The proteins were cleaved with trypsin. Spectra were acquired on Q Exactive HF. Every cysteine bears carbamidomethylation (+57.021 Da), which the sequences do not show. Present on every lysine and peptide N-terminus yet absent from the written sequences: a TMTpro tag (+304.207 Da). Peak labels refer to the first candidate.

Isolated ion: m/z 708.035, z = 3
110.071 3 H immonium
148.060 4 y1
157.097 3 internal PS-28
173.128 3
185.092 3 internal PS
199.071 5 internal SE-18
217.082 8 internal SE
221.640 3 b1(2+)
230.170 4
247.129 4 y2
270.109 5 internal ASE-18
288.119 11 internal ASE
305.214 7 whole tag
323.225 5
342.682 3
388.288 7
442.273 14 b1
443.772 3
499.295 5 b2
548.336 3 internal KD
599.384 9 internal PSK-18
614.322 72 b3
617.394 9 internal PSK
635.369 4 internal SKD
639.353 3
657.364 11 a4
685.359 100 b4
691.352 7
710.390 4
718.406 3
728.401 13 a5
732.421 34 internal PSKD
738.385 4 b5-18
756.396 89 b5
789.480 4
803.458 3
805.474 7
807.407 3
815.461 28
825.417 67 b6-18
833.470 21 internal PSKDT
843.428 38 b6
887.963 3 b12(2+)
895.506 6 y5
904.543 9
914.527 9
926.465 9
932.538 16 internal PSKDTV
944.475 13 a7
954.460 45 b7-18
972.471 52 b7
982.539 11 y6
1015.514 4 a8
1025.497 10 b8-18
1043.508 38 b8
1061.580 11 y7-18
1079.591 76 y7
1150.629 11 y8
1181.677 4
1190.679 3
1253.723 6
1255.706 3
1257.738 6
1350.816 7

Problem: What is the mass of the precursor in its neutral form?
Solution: Taking the proton mass 1.00728 off the m/z and then multiplying by 3 gives 2121.083 Da.

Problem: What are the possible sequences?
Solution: HGDAASEAPSKDTVE
Posterior probability: 0.99

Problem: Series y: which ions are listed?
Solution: y1, y2, y5, y6, y7 and y8.